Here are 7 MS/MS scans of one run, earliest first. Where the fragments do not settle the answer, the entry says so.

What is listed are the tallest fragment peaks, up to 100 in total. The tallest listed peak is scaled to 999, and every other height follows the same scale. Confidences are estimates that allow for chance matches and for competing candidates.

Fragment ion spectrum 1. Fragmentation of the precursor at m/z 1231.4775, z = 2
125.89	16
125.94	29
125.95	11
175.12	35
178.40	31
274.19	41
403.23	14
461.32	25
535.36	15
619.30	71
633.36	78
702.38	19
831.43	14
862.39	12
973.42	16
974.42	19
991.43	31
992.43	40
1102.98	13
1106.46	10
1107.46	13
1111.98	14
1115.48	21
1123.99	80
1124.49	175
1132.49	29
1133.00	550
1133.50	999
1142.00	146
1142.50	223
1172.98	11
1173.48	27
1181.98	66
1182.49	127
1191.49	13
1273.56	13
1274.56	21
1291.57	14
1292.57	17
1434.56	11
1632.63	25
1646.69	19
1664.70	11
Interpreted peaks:
| m/z | ion |
|---|---|
| 175.12 | y1+ |
| 274.19 | y2+ |
| 403.23 | y3+ |
| 619.30 | y5+ |
| 862.39 | y7+ |
| 991.43 | y8+ |
| 1106.46 | y9+ |
| 461.32 | b1+ |
| 633.36 | b3+ |
| 973.42 | y8-H2O+ |
| 702.38 | b4-H3PO4+ |
| 831.43 | b5-H3PO4+ |
| 974.42 | y8-H2O+ isotope |
| 992.43 | y8+ isotope |
| 1107.46 | y9+ isotope |
Proposed peptide: [TMTpro]-RGDS[Phospho]ES[Phospho]EEDEQDSEEVR at M+2 (very likely, 90%)

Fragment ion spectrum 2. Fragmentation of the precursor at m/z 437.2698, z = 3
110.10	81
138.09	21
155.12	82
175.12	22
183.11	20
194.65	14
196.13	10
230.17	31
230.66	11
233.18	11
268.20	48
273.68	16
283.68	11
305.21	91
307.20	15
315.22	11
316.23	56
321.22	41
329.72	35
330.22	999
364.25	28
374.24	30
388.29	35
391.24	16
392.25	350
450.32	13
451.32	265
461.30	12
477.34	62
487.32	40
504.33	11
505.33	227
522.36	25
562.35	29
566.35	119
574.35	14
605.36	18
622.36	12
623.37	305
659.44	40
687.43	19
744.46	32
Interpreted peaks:
| m/z | ion |
|---|---|
| 451.32 | y1+ |
| 566.35 | y2+ |
| 283.68 | y2++ |
| 623.37 | y3+ |
| 392.25 | b1+ |
| 505.33 | b2+ |
| 574.35 | b3+ |
| 687.43 | b4+ |
| 744.46 | b5+ |
| 605.36 | y3-H2O+ |
| 487.32 | b2-H2O+ |
| 364.25 | a1+ |
| 477.34 | a2+ |
| 659.44 | a4+ |
| 155.12 | int(LS[Dehydrated]-CO) |
| 183.11 | int(LS[Dehydrated]) |
| 305.21 | cleaved tag |
Proposed peptide: [TMTpro]-SLS[Dehydrated]LGDK[TMTpro] (very likely, 90%)

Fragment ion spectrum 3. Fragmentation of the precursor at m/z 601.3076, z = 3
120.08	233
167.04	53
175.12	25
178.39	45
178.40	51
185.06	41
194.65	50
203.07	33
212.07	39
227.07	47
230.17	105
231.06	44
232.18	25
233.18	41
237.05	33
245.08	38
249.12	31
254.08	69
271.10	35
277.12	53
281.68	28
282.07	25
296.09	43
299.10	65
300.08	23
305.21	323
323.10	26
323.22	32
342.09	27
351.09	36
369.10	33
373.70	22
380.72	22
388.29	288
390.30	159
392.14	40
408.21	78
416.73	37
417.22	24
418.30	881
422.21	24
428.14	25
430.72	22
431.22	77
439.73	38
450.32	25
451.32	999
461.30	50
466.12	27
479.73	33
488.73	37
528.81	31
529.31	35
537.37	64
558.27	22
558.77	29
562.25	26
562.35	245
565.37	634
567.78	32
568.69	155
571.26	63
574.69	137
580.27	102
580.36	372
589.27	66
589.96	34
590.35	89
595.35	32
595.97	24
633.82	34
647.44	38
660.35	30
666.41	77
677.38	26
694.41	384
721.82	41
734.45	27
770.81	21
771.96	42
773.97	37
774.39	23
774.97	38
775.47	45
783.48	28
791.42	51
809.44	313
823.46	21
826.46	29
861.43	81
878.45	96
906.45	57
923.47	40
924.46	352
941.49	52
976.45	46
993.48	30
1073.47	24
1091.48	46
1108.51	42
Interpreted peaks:
| m/z | ion |
|---|---|
| 451.32 | y1+ |
| 580.36 | y2+ |
| 878.45 | y5+ |
| 439.73 | y5++ |
| 993.48 | y6+ |
| 418.30 | b1+ |
| 565.37 | b2+ |
| 694.41 | b3+ |
| 809.44 | b4+ |
| 924.46 | b5+ |
| 1108.51 | b7+ |
| 562.35 | y2-H2O+ |
| 281.68 | y2-H2O++ |
| 677.38 | y3-NH3+ |
| 373.70 | y4-NH3++ |
| 861.43 | y5-NH3+ |
| 430.72 | y5-H2O++ |
| 431.22 | y5-NH3++ |
| 976.45 | y6-NH3+ |
| 488.73 | y6-NH3++ |
| 1091.48 | y7-NH3+ |
| 791.42 | b4-H2O+ |
| 906.45 | b5-H2O+ |
| 390.30 | a1+ |
| 537.37 | a2+ |
| 666.41 | a3+ |
| 167.04 | int(DS[Dehydrated]-H2O) |
| 185.06 | int(DS[Dehydrated]) |
| 203.07 | int(DD-CO) |
| 227.07 | int(ED-H2O) |
| 231.06 | int(DD) |
| 245.08 | int(ED) |
| 249.12 | int(FE-CO) |
| 277.12 | int(FE) |
| 282.07 | int(DDS[Dehydrated]-H2O) |
| 299.10 | int(DS[Dehydrated]N) |
| 300.08 | int(DDS[Dehydrated]) |
| 392.14 | int(FED) |
| 428.14 | int(DS[Dehydrated]NE) |
| 120.08 | imm(F) |
| 305.21 | cleaved tag |
Proposed peptide: [TMTpro]-LFEDDDS[Dehydrated]NEK[TMTpro] (likely, 80%)

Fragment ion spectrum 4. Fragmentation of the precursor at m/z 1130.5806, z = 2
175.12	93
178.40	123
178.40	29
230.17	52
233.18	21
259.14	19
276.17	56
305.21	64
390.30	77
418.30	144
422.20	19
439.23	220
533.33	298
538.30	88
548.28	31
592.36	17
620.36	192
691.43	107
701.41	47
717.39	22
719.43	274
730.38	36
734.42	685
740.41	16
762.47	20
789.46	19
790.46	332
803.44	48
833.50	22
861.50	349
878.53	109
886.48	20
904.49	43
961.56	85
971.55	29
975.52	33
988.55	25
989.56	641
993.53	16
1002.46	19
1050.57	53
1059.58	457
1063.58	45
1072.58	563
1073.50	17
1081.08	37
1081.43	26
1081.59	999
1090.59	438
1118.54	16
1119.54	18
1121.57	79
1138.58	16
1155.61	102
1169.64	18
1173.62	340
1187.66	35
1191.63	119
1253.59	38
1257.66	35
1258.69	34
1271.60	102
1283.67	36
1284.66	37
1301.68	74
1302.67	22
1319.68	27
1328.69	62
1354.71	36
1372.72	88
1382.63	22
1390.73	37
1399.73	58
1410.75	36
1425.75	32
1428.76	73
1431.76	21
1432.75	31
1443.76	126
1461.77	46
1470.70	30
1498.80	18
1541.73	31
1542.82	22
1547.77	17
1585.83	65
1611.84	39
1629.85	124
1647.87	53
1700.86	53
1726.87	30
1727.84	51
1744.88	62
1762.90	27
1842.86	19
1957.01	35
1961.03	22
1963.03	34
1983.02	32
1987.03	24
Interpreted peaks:
| m/z | ion |
|---|---|
| 175.12 | y1+ |
| 276.17 | y2+ |
| 439.23 | y3+ |
| 538.30 | y4+ |
| 734.42 | y6+ |
| 1002.46 | y8+ |
| 1073.50 | y9+ |
| 1271.60 | y11+ |
| 1470.70 | y13+ |
| 1541.73 | y14+ |
| 1727.84 | y16+ |
| 1842.86 | y17+ |
| 418.30 | b1+ |
| 533.33 | b2+ |
| 620.36 | b3+ |
| 719.43 | b4+ |
| 790.46 | b5+ |
| 861.50 | b6+ |
| 989.56 | b7+ |
| 1187.66 | b9+ |
| 1258.69 | b10+ |
| 259.14 | y2-NH3+ |
| 422.20 | y3-NH3+ |
| 717.39 | y6-NH3+ |
| 803.44 | y7-H3PO4+ |
| 904.49 | y8-H3PO4+ |
| 975.52 | y9-H3PO4+ |
| 1173.62 | y11-H3PO4+ |
| 1253.59 | y11-H2O+ |
| 1301.68 | y12-H3PO4+ |
| 1382.63 | y12-NH3+ |
| 1372.72 | y13-H3PO4+ |
| 1443.76 | y14-H3PO4+ |
| 1542.82 | y15-H3PO4+ |
| 1629.85 | y16-H3PO4+ |
| 1744.88 | y17-H3PO4+ |
| 701.41 | b4-H2O+ |
| 971.55 | b7-H2O+ |
| 1169.64 | b9-H2O+ |
| 1428.76 | b12-H3PO4+ |
| 390.30 | a1+ |
| 592.36 | a3+ |
| 691.43 | a4+ |
| 762.47 | a5+ |
| 833.50 | a6+ |
| 961.56 | a7+ |
| 1081.59 | p-H3PO4++ |
| 1121.57 | p-H2O++ |
| 305.21 | cleaved tag |
Proposed peptide: [TMTpro]-IDSVAAQPTATS[Phospho]PVVYTR (near certain, 98%)

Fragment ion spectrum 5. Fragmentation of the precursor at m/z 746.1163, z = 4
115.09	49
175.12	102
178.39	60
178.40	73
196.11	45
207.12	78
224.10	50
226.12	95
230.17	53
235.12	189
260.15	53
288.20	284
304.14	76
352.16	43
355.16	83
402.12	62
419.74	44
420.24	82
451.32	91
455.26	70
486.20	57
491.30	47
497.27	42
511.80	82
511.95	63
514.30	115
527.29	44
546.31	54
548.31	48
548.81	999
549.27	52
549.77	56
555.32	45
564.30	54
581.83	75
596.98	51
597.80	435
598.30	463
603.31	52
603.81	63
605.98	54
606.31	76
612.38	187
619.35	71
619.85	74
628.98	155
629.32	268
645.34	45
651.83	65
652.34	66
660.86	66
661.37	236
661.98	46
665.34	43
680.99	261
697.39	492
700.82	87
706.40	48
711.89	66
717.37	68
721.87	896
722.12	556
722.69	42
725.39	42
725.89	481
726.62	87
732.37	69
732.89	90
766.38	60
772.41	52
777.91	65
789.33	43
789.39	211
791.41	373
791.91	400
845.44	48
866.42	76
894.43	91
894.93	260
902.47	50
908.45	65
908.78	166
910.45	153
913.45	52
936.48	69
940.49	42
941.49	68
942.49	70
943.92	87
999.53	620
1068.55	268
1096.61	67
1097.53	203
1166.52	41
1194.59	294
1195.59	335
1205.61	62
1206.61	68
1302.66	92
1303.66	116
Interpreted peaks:
| m/z | ion |
|---|---|
| 175.12 | y1+ |
| 665.34 | y5+ |
| 766.38 | y6+ |
| 913.45 | y7+ |
| 1097.53 | y9+ |
| 549.27 | y9++ |
| 1194.59 | y10+ |
| 597.80 | y10++ |
| 612.38 | b3+ |
| 419.74 | b5++ |
| 455.26 | b6++ |
| 511.80 | b7++ |
| 894.43 | b15++ |
| 546.31 | b8-H3PO4++ |
| 581.83 | b9-H3PO4++ |
| 660.86 | b11-H3PO4++ |
| 732.89 | b13-H3PO4++ |
| 845.44 | b15-H3PO4++ |
| 942.49 | b17-H3PO4++ |
| 549.77 | y9++ isotope |
| 598.30 | y10++ isotope |
| 1195.59 | y10+ isotope |
Proposed peptide: [TMTpro]-LGHPEALS[Phospho]AGTGSPQPPSFTYAQQR (toss-up, 60%) / [TMTpro]-LGHPEALSAGTGS[Phospho]PQPPSFTYAQQR (long shot, 25%) / [TMTpro]-LGHPEALSAGT[Phospho]GSPQPPSFTYAQQR (long shot, 15%)
The peaks do not settle the modification site.
Probably mixed in: [TMTpro]-DK[TMTpro]EDPQEMPHS[Phospho]PLGSMPEIR/4 at m/z 746.12, with y2+ 288.20, y4+ 514.30, y5+ 645.34, y6+ 732.37, y7+ 789.39, y8+ 902.47, y9+ 999.53, b4+ 1096.61, y10+ 1166.52

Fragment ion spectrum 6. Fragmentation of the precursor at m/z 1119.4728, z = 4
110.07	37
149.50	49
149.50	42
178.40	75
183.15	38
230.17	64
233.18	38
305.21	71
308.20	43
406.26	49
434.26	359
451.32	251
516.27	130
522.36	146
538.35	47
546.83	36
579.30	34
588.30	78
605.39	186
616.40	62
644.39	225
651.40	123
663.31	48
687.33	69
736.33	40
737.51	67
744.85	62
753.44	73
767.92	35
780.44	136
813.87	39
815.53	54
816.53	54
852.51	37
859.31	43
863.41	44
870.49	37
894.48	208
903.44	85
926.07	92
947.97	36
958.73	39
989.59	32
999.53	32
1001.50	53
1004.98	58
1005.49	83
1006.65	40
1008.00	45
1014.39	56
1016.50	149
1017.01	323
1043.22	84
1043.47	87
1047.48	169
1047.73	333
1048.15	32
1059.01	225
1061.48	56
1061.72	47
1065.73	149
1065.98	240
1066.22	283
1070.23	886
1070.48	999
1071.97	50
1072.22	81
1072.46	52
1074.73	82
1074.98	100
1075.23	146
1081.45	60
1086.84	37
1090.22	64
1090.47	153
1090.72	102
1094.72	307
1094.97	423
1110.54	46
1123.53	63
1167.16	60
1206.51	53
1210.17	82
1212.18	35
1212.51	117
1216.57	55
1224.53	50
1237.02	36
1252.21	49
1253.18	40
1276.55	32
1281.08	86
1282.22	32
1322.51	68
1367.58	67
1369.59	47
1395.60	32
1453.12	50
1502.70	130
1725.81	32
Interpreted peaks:
| m/z | ion |
|---|---|
| 451.32 | y1+ |
| 522.36 | y2+ |
| 651.40 | y3+ |
| 780.44 | y4+ |
| 894.48 | y5+ |
| 516.27 | y6++ |
| 736.33 | y10++ |
| 434.26 | b1+ |
| 644.39 | b3+ |
| 870.49 | b5+ |
| 999.53 | b6+ |
| 1502.70 | b10+ |
| 903.44 | b12++ |
| 1001.50 | b14++ |
| 1059.01 | b15++ |
| 1123.53 | b16++ |
| 1216.57 | b18++ |
| 1281.08 | b19++ |
| 579.30 | y8-H3PO4++ |
| 1367.58 | y9-NH3+ |
| 687.33 | y10-H3PO4++ |
| 744.85 | y11-H3PO4++ |
| 1395.60 | b21-H3PO4++ |
| 1453.12 | b22-H3PO4++ |
| 406.26 | a1+ |
| 616.40 | a3+ |
| 1094.72 | p-H3PO4++++ |
| 308.20 | int(PIP) |
| 110.07 | imm(H) |
| 305.21 | cleaved tag |
| 1094.97 | p-H3PO4++++ isotope |
Proposed peptide: [TMTpro]-EPIPEEQEMDFRPVDEGEEC[Carbamidomethyl]S[Phospho]DSEGS[Phospho]HNEEAK[TMTpro] at M+1 (toss-up, 60%) / [TMTpro]-EPIPEEQEMDFRPVDEGEEC[Carbamidomethyl]S[Phospho]DS[Phospho]EGSHNEEAK[TMTpro] at M+1 (toss-up, 40%)
The peaks do not settle the modification site.

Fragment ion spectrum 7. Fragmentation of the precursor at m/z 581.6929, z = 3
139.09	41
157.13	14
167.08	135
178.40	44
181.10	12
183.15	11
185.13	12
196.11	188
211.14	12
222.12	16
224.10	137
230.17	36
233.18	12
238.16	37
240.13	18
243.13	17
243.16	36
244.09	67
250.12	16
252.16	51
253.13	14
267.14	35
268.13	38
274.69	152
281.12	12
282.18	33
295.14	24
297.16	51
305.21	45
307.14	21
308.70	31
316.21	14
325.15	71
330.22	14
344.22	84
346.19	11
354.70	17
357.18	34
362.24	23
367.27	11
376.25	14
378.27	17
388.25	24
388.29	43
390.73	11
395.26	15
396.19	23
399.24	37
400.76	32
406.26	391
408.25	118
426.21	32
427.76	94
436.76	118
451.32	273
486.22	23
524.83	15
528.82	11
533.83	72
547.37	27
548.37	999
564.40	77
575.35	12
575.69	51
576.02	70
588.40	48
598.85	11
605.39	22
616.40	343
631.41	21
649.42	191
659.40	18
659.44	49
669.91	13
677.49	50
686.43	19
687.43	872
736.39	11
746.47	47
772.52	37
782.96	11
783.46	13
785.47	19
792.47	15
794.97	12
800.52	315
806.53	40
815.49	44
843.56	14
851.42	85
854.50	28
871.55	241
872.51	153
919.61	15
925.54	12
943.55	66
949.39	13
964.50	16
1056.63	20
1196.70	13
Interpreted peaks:
| m/z | ion |
|---|---|
| 451.32 | y1+ |
| 548.37 | y2+ |
| 274.69 | y2++ |
| 649.42 | y3+ |
| 746.47 | y4+ |
| 815.49 | y5+ |
| 408.25 | y5++ |
| 872.51 | y6+ |
| 436.76 | y6++ |
| 943.55 | y7+ |
| 1056.63 | y8+ |
| 528.82 | y8++ |
| 406.26 | b1+ |
| 616.40 | b3+ |
| 687.43 | b4+ |
| 800.52 | b5+ |
| 871.55 | b6+ |
| 631.41 | y3-H2O+ |
| 316.21 | y3-H2O++ |
| 399.24 | y5-H2O++ |
| 854.50 | y6-H2O+ |
| 427.76 | y6-H2O++ |
| 925.54 | y7-H2O+ |
| 378.27 | a1+ |
| 588.40 | a3+ |
| 659.44 | a4+ |
| 772.52 | a5+ |
| 843.56 | a6+ |
| 575.69 | p-H2O+++ |
| 139.09 | int(S[Dehydrated]P-CO) |
| 157.13 | int(LA-CO) |
| 167.08 | int(S[Dehydrated]P) |
| 183.15 | int(PL-CO) |
| 185.13 | int(LA) |
| 211.14 | int(PL) |
| 224.10 | int(GS[Dehydrated]P) |
| 250.12 | int(S[Dehydrated]PT-H2O) |
| 268.13 | int(S[Dehydrated]PT) |
| 282.18 | int(PLA) |
| 295.14 | int(AGS[Dehydrated]P) |
| 325.15 | int(GS[Dehydrated]PT) |
| 395.26 | int(PLAL) |
| 305.21 | cleaved tag |
| 576.02 | p-H2O+++ isotope |
Proposed peptide: [TMTpro]-TPLALAGS[Dehydrated]PTPK[TMTpro] (very likely, 90%)

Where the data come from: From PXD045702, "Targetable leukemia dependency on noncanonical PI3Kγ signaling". Sample source (organism): Homo sapiens. The sample: extract: phosphopeptide enrichment (Fe-NTA). Protease: trypsin. MS/MS on Orbitrap Fusion Lumos, fragmentation by HCD.